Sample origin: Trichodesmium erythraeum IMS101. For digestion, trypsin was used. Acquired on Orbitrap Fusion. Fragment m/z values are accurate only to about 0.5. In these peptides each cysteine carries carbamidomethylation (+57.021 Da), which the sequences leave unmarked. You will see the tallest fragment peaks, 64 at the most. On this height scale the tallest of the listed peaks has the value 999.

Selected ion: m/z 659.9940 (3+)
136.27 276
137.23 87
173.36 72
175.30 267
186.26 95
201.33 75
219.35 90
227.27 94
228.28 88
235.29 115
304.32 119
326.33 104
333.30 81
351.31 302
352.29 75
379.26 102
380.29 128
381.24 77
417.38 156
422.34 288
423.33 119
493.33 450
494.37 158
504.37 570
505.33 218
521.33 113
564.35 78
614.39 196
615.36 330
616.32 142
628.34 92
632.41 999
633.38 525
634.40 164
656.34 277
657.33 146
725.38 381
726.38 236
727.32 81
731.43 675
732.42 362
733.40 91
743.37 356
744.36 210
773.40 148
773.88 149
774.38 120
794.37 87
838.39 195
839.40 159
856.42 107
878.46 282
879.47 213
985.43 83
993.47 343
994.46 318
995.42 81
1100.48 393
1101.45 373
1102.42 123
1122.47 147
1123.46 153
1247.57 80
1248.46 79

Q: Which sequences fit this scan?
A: NVHAAYSLEDFVQSLER, secure, 99%

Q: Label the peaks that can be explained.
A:
136.27 Imm-Y
175.30 y1
186.26 a2
304.32 y2
333.30 b3-18
351.31 b3
352.29 b3 isotope
417.38 y3
422.34 b4
493.33 b5 or b9^2+
504.37 y4
505.33 y4 isotope
614.39 y5-18
615.36 b11-18^2+ or y5-17
628.34 a6
632.41 y5
633.38 y5 isotope
656.34 b6
657.33 b6 isotope
725.38 b7-18
731.43 y6
732.42 y6 isotope
743.37 b7 or y12^2+
838.39 b15^2+ or b8-18
856.42 b8
878.46 y7
985.43 b9
993.47 y8
1100.48 b10
1122.47 y9
1247.57 b11
1248.46 b11 isotope